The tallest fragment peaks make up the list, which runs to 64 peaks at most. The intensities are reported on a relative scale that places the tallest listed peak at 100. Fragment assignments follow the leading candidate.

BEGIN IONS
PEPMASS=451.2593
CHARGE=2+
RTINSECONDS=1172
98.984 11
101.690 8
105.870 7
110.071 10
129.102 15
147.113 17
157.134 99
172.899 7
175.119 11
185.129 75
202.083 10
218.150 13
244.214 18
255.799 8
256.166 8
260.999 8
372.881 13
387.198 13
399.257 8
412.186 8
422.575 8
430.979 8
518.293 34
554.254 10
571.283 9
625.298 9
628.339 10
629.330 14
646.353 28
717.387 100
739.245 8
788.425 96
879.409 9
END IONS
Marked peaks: 147.11 is y(1); 218.15 is y(2); 518.29 is y(5); 646.35 is y(6); 717.39 is y(7); 788.43 is y(8); 185.13 is b(2); 256.17 is b(3); 129.10 is y(1)-H2O; 628.34 is y(6)-H2O; 629.33 is y(6)-NH3; 157.13 is a(2); 202.08 is int SN
Proposed sequence: IAAQSNVAK
Assignment confidence: 0.99
Formula: C38H68N12O13
Calculated mass: 900.5029 Da
Mass error: +1.3 ppm
Intensity explained: 73%
Protein's organism: Entamoeba histolytica

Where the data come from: The sample comes from Entamoeba histolytica HM-1:IMSS. Experimental condition: strain: HM-1:IMSS; material: trophozoites; genotype: empty vector (pEhEx-HA mock); treatment: DSP crosslinking; medium: BIS medium; extract: anti-HA co-immunoprecipitation eluate. Cleaved with trypsin. Spectra from Orbitrap Fusion Lumos.